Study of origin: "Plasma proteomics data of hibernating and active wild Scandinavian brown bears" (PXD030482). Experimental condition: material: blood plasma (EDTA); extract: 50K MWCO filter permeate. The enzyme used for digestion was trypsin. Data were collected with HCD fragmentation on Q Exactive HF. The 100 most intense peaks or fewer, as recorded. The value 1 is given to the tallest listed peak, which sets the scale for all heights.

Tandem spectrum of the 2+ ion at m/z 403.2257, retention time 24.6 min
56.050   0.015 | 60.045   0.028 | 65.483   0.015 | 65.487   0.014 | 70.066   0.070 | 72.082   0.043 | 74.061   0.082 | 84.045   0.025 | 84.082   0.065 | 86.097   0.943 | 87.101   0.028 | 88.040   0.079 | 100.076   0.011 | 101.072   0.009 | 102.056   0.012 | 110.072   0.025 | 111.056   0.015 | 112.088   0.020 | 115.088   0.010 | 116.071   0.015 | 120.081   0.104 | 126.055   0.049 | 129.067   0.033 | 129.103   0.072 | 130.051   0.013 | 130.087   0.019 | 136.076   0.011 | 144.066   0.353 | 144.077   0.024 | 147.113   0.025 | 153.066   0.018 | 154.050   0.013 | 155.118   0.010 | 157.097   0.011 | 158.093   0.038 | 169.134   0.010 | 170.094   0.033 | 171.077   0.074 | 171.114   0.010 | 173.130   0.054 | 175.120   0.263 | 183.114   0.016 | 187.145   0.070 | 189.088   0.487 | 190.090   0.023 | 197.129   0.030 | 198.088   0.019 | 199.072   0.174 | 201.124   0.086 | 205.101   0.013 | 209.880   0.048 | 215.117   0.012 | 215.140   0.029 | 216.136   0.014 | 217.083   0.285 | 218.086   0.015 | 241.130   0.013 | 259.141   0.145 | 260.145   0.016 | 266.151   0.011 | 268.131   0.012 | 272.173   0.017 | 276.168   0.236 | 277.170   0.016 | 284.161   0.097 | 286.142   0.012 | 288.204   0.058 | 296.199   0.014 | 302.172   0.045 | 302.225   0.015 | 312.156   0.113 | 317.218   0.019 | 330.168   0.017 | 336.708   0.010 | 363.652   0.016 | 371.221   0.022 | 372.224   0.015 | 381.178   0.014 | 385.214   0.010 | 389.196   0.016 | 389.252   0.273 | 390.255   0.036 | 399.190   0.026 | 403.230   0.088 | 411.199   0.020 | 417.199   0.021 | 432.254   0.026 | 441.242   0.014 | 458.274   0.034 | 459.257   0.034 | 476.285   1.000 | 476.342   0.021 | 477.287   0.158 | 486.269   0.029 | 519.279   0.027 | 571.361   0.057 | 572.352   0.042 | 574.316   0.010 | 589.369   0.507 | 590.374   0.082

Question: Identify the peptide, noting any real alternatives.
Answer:
- DTLSITR (98%)

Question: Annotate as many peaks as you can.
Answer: 60.045 (immonium S) | 74.061 (immonium T) | 86.097 (immonium L/I) | 87.101 (immonium L/I isotope) | 88.040 (a1) | 112.088 (immonium R-NH3) | 158.093 (y1-NH3) | 173.130 (internal-LS-CO) | 175.120 (y1) | 183.114 (internal-LS-H2O) | 187.145 (internal-TL-CO) | 189.088 (a2) | 190.090 (a2 isotope) | 197.129 (internal-TL-H2O) | 199.072 (b2-H2O) | 201.124 (internal-LS) | 215.140 (internal-TL) | 217.083 (b2) | 218.086 (b2 isotope) | 259.141 (y2-NH3) | 260.145 (y2-NH3 isotope) | 276.168 (y2) | 277.170 (y2 isotope) | 302.172 (a3) | 312.156 (b3-H2O) | 330.168 (b3) | 336.708 (y6-H2O^2+) | 389.252 (y3) | 390.255 (y3 isotope) | 399.190 (b4-H2O) | 417.199 (b4) | 458.274 (y4-H2O) | 459.257 (y4-NH3) | 476.285 (y4) | 477.287 (y4 isotope) | 571.361 (y5-H2O) | 589.369 (y5) | 590.374 (y5 isotope)

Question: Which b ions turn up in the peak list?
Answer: b2, b3 and b4.

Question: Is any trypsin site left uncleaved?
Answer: No site was missed.